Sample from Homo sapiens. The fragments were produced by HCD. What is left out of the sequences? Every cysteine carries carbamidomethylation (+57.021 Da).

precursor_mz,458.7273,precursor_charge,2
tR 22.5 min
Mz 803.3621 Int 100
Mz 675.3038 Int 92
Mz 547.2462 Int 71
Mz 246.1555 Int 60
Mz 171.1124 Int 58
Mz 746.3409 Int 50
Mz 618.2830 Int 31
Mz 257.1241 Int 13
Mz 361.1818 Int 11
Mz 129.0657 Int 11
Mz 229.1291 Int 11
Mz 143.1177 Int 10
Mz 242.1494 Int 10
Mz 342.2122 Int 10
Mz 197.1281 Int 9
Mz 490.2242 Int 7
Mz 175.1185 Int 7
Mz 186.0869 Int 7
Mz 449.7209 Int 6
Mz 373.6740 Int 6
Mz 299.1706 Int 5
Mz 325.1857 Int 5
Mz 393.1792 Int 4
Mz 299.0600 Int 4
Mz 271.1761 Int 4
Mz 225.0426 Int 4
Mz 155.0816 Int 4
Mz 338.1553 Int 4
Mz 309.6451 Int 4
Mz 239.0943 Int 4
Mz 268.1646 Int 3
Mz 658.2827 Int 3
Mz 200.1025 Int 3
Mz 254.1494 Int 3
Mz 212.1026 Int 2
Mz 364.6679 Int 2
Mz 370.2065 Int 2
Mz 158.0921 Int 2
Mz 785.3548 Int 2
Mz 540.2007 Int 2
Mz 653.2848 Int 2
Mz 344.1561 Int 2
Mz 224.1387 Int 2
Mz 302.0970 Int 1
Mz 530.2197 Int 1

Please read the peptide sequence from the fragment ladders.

Precursor (2+) at m/z 458.7273: neutral mass 915.440 Da.

y ions in order from the C-terminus, measured from water plus a proton (19.018):
y1 175.1185: +156.1007 = R
y2 246.1555: +71.0370 = A
y3 361.1818: +115.0263 = D
y4 490.2242: +129.0424 = E
y5 547.2462: +57.0220 = G
y6 618.2830: +71.0368 = A
y7 675.3038: +57.0208 = G
y8 746.3409: +71.0371 = A
y9 803.3621: +57.0212 = G
Intact peptide (MH+) less the final y ion: 113.09 = L/I

The b-ion series, read from the N-terminus, with a start of 1.007 (one proton):
b2 171.1124: +170.1051 = a gap that fits A + V, or G + L/I (order open)
b3 242.1494: +71.0370 = A
b4 299.1706: +57.0212 = G
b5 370.2065: +71.0359 = A

Calculated mass 915.441 Da; matched peptide LGAGAGEDAR. The ladders do not distinguish L from I.

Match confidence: 99%
Fragment assignments:
  129.0657 internal GA
  143.1177 a2
  158.0921 y1-17
  171.1124 b2
  175.1185 y1
  186.0869 internal GAG
  200.1025 internal AGA
  224.1387 b3-18
  229.1291 y2-17
  242.1494 b3
  246.1555 y2
  257.1241 internal GAGA
  271.1761 a4
  299.1706 b4
  302.0970 internal GED
  309.6451 y6^2
  338.1553 y7^2
  342.2122 a5
  344.1561 y3-17
  361.1818 y3
  364.6679 y8-18^2
  370.2065 b5
  373.6740 y8^2
  393.1792 y9-18^2
  449.7209 precursor-18^2
  490.2242 y4
  530.2197 y5-17
  547.2462 y5
  618.2830 y6
  653.2848 b8-18
  658.2827 y7-17
  675.3038 y7
  746.3409 y8
  785.3548 y9-18
  803.3621 y9